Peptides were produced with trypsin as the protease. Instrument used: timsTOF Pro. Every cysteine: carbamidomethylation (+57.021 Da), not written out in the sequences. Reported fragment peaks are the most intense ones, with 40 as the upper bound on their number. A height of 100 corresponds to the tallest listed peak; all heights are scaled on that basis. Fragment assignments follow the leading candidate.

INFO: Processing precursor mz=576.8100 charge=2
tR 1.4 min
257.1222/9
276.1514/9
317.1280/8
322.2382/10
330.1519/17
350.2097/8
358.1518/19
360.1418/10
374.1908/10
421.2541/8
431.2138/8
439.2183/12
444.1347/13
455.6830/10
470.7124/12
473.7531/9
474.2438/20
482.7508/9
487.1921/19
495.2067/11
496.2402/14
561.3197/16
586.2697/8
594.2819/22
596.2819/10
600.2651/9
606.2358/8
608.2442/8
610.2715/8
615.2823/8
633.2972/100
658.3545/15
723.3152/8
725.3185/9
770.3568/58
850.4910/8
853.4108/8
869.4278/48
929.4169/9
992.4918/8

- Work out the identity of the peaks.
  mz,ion
276.1514,y2
358.1518,int. HGY
374.1908,int. VHH
431.2138,int. VHHG
439.2183,y3
482.7508,y8-H2O²⁺
487.1921,int. HGYE
495.2067,int. HHGY
496.2402,y4
615.2823,y5-H2O
633.2972,y5
770.3568,y6
869.4278,y7

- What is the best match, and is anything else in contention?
    GLIVHHGYEK (prob. 0.99)

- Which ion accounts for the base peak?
  Assignment for m/z 633.2972: y5, i.e. the last 5 residues (HGYEK), charge 1+.

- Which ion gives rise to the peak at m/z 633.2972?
  What appears at m/z 633.2972 is y5, namely the last 5 residues (HGYEK), charge 1+.

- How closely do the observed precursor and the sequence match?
  By calculation the m/z is 576.8116, which means an error of -2.9 ppm.